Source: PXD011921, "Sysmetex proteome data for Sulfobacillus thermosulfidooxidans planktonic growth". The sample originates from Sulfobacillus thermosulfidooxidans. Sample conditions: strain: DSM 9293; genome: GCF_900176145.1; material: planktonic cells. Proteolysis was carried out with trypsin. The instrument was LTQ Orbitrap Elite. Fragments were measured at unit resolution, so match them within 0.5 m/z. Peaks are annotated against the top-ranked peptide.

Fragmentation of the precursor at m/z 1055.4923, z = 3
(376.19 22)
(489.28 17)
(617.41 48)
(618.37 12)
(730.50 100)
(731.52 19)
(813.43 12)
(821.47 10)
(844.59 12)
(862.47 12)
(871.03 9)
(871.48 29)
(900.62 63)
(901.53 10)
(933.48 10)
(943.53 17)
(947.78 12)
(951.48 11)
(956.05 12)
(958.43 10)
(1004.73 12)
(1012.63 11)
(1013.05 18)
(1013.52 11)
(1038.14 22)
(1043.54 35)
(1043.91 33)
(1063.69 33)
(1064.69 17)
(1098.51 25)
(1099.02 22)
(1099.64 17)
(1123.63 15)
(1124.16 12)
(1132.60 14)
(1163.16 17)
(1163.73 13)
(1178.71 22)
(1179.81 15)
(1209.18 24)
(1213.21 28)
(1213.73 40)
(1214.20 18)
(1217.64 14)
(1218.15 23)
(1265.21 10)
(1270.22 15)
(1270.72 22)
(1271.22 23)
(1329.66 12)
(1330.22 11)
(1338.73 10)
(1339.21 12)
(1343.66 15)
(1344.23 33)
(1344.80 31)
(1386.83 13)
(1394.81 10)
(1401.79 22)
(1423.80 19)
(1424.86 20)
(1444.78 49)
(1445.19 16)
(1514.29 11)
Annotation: 376.19 y3, 489.28 y4, 844.59 y7, 1424.86 y13, 956.05 y17++, 1013.05 y18++, 1063.69 y19++, 1099.02 y20++, 1163.16 y21++, 1213.73 y22++, 1270.72 y23++, 1344.23 y24++, 1444.78 y26++, 813.43 b14++, 871.03 b15++, 1132.60 b20++, 1217.64 b22++, 1338.73 b24++, 951.48 b8-NH3, 1265.21 b23-H2O++, 1329.66 b24-H2O++, 1123.63 b10-NH3 or b20-H2O++
Likeliest peptide: FESNFNTQATNRNTDGSTDYGILQ[Deamidated]INSR
How sure: fair, 80%
Next best: FESNFNTQATNRN[Deamidated]TDGSTDYGILQINSR, speculative, 5%
From protein: Lysozyme C (LYZ, P00698) | Location: 52-79